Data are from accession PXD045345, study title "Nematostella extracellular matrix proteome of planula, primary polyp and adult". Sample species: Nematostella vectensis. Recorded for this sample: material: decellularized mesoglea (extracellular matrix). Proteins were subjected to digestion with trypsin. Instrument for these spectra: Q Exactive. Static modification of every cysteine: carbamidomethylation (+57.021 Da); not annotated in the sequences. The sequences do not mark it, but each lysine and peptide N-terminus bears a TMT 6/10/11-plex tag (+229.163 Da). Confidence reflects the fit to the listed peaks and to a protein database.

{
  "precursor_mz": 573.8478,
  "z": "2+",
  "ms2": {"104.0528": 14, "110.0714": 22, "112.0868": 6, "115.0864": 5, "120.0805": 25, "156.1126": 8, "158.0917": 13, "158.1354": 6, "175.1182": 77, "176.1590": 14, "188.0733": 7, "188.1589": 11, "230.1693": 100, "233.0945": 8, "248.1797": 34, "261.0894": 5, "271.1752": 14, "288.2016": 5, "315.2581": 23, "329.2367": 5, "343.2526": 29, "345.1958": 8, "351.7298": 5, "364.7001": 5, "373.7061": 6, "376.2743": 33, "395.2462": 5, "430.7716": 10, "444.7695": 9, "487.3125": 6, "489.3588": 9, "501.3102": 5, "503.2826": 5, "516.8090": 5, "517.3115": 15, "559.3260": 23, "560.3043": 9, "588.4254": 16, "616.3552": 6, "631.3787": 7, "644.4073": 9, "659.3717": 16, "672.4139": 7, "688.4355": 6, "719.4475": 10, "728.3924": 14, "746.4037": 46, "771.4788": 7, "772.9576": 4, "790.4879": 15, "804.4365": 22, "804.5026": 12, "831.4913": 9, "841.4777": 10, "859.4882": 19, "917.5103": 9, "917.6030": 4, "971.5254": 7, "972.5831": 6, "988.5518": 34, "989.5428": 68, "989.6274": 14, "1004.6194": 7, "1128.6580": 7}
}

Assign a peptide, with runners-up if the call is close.
LCGVSILR, 0.99

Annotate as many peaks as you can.
m/z 112.0868: immonium R-NH3
m/z 158.0917: y(1)-NH3
m/z 175.1182: y(1)
m/z 230.1693: intact tag
m/z 271.1752: y(2)-NH3
m/z 288.2016: y(2)
m/z 315.2581: a(1)
m/z 343.2526: b(1)
m/z 503.2826: b(2)
m/z 560.3043: b(3)
m/z 631.3787: a(4)
m/z 644.4073: y(6)
m/z 659.3717: b(4)
m/z 728.3924: b(5)-H2O
m/z 746.4037: b(5)
m/z 804.4365: y(7)
m/z 831.4913: a(6)
m/z 841.4777: b(6)-H2O
m/z 859.4882: b(6)